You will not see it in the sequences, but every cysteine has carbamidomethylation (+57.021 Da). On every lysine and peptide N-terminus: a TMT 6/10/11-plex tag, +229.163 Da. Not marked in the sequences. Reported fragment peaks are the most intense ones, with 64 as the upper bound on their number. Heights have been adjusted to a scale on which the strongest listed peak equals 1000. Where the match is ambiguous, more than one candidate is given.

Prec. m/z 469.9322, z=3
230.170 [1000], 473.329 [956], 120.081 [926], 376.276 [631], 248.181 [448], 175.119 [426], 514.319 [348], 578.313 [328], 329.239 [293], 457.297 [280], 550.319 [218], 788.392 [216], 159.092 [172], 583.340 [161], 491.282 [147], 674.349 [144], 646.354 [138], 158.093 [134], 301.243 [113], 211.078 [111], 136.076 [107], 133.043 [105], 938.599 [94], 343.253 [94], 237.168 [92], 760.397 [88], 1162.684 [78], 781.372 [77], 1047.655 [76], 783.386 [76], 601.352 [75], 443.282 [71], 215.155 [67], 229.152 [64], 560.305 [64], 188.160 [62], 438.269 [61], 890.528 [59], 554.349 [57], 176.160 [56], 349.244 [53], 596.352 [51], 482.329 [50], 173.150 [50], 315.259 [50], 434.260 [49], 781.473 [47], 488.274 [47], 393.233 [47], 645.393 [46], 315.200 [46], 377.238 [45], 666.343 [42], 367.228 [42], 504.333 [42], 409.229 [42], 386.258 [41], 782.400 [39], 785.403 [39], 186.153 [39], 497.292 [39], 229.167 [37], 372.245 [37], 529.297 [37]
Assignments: y1 +K = 376.276; y2 +P = 473.329; y2++ = 237.168; b1 +V = 329.239; b2 +Q = 457.297; b3 +G = 514.319; b4 +C = 674.349; b5 +N = 788.392; b3-NH3 = 497.292; a1 = 301.243; a4 = 646.354; a5 = 760.397; immonium F = 120.081; immonium C(cam) = 133.043; cleaved tag = 230.170
Call: VQGCNFPK [99%]
Modifications: only the fixed ones; Calculated monoisotopic mass: 1406.7746 Da; Precursor error: +0.1 ppm; Share of listed intensity explained: 55%; Cleavages seen: 7 of 7; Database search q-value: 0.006; Residues the ladder does not order: none

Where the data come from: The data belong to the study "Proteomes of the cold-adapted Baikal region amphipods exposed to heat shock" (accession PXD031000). Sample details: organism: Eulimnogammarus cyaneus; material: whole body; mixed conditions: heat shock (24.6 °C, 24 h), control 6 °C before and after exposition, pooled reference. Proteins were subjected to digestion with trypsin. These spectra were measured on Q Exactive. Fragment m/z values are singly charged equivalents where a charge could be assigned, and as recorded otherwise.